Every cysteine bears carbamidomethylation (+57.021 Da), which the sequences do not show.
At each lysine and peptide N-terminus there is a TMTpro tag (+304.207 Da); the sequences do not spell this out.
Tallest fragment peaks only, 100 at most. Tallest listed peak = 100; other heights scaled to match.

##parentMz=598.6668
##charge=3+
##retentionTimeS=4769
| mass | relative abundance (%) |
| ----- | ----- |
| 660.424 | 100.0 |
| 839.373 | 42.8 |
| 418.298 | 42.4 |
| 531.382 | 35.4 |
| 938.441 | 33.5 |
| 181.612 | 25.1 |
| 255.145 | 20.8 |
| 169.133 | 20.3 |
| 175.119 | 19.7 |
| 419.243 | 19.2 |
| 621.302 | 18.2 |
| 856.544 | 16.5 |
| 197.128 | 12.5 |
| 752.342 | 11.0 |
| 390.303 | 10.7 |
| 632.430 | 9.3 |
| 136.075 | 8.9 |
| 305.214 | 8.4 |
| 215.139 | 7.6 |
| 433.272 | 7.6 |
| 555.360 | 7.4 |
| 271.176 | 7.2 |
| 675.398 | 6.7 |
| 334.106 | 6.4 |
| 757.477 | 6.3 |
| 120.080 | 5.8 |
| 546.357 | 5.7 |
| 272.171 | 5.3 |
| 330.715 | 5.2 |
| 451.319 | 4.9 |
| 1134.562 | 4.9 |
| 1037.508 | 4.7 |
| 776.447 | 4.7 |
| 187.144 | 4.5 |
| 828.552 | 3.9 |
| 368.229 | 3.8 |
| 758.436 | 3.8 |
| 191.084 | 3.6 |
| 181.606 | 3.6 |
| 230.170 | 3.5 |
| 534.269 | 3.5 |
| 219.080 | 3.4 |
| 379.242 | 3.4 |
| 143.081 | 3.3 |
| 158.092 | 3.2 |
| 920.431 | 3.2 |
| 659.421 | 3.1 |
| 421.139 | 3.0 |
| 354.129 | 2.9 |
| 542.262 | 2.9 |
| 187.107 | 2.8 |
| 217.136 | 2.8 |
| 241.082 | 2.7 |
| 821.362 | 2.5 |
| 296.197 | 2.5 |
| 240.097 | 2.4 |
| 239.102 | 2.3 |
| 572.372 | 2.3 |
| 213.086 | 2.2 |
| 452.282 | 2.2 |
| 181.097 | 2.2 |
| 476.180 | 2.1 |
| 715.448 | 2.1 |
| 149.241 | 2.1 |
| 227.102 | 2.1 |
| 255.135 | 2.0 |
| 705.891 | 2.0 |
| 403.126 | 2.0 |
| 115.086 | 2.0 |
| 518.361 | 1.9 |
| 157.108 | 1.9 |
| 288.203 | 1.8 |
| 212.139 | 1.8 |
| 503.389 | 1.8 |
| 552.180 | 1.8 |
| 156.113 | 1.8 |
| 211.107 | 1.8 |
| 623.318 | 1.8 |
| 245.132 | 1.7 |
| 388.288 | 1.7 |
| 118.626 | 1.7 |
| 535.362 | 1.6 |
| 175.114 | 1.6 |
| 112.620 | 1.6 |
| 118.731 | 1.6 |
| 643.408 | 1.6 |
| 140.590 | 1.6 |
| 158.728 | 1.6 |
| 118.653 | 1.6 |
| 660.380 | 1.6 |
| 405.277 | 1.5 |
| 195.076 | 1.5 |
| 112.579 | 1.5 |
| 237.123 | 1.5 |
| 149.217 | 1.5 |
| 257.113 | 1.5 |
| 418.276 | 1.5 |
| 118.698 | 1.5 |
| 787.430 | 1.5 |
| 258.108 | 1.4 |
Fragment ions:
660.424 → b3
839.373 → y7
418.298 → b1
531.382 → b2
938.441 → y8
169.133 → int PV-CO
175.119 → y1
419.243 → y3
621.302 → y5
856.544 → b5
197.128 → int PV
752.342 → y6
390.303 → a1
632.430 → a3
305.214 → tag ion
271.176 → y2-NH3
334.106 → int MSD
757.477 → b4
1134.562 → y10
1037.508 → y9
828.552 → a5
191.084 → int SM-CO
534.269 → y4
219.080 → int SM
158.092 → y1-NH3
920.431 → y8-H2O
421.139 → int SMSD
187.107 → int VS
217.136 → int ML-CO
821.362 → y7-H2O
296.197 → int PVV
227.102 → int EP
157.108 → y1-H2O
288.203 → y2
503.389 → a2
245.132 → int ML
First choice: LLEPVVSMSDMLR
Confidence: 0.99
Modifications: only the fixed ones
Precursor error: +1.9 ppm
Matched intensity: 68%
Source protein: Vacuolar protein sorting-associated protein 4B (VPS4B, O75351)

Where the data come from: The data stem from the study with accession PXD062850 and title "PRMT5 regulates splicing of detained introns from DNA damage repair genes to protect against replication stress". Species sampled: Homo sapiens. Sample conditions: material: Merkel cell carcinoma cells. The protease used was trypsin. Peptides were fragmented with HCD and the spectra were recorded on Orbitrap Eclipse.